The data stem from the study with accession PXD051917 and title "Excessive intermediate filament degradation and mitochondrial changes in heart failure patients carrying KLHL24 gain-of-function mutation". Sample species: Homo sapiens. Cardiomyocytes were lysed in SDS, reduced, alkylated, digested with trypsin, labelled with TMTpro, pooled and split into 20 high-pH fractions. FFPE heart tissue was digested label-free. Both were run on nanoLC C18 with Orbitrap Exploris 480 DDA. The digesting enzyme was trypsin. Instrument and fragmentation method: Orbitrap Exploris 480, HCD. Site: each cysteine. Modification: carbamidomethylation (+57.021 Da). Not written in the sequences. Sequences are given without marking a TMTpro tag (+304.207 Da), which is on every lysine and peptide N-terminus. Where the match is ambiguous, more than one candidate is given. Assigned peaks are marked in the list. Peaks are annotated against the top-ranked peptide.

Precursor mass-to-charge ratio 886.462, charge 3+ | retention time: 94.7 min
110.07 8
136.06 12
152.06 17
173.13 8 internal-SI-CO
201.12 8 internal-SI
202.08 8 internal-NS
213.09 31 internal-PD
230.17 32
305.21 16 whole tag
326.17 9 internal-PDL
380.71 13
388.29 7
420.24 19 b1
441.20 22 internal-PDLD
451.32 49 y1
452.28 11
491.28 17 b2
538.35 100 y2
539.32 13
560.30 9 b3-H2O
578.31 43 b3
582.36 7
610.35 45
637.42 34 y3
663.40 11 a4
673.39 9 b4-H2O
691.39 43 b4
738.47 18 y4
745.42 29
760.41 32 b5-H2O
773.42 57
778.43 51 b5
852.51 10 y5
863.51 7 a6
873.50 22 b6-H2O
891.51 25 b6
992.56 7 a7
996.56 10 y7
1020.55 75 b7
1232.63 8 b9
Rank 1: DASISLEPDLDNSGSNTVSK (0.99)
Mods: only the fixed ones
Calculated monoisotopic mass: 2656.3689 Da
Bonds covered: 14 of 19
Order taken from the database: P8-D9, L10-S13, G14-S15